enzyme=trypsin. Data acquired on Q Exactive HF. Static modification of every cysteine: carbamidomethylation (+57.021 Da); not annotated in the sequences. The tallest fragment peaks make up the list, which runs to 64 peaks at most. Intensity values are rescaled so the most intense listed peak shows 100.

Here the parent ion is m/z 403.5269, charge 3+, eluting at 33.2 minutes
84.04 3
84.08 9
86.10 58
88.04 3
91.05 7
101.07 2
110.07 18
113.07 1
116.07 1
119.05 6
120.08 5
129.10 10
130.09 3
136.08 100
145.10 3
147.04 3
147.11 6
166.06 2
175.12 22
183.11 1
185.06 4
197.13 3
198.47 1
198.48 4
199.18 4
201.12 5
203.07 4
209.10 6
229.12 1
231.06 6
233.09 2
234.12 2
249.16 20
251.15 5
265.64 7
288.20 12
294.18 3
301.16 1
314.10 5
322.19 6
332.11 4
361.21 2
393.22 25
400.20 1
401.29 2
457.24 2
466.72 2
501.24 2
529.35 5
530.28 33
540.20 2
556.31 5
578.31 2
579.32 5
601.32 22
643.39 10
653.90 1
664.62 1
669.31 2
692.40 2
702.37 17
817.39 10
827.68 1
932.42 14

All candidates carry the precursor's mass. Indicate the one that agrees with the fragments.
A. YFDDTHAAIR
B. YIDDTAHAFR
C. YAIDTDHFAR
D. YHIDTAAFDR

B, YIDDTAHAFR. Number of matched b and y ions: 2 for A, 11 for B, 4 for C and 1 for D.

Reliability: 0.99
Assigned peaks: {"175.12": "y_1 +R", "322.19": "y_2 +F", "393.22": "y_3 +A", "530.28": "y_4 +H", "265.64": "y_4 2+", "601.32": "y_5 +A", "301.16": "y_5 2+", "702.37": "y_6 +T", "817.39": "y_7 +D", "932.42": "y_8 +D", "466.72": "y_8 2+", "400.20": "y_7-H2O 2+", "249.16": "a_2", "201.12": "internal ID-CO", "203.07": "internal DD-CO", "209.10": "internal AH", "229.12": "internal ID", "231.06": "internal DD", "314.10": "internal DDT-H2O", "332.11": "internal DDT", "86.10": "immonium L/I", "88.04": "immonium D", "110.07": "immonium H", "120.08": "immonium F", "136.08": "immonium Y"}